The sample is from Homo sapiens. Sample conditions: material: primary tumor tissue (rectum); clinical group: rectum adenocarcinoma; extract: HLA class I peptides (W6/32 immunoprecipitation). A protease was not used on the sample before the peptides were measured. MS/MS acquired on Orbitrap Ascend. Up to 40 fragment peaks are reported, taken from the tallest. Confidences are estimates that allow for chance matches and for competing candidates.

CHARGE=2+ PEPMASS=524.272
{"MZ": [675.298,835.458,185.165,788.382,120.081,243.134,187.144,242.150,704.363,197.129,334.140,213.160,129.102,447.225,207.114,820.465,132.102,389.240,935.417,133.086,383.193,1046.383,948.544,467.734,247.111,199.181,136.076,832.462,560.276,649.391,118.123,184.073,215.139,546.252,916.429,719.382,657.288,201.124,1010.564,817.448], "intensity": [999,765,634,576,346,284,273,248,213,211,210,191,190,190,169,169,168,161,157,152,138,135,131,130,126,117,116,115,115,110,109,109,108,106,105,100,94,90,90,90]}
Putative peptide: DPLGYEIQL (confidence 99%)
Molecular formula: C48H74N10O16; Calculated monoisotopic mass: 1046.5284 Da; Source protein: Nuclear pore complex protein Nup107 (NUP107, P57740); Protein positions: 917-925; Organism: Homo sapiens; Residues whose order the peaks leave open: D1-P2, L3-G4
Annotated peaks: 132.102 is y1 +L, 835.458 is y7, 383.193 is b4, 546.252 is b5 +Y, 675.298 is b6 +E, 788.382 is b7 +I, 916.429 is b8 +Q, 242.150 is y2-H2O, 243.134 is y2-NH3, 704.363 is y6-H2O, 817.448 is y7-H2O, 657.288 is b6-H2O, 136.076 is immonium Y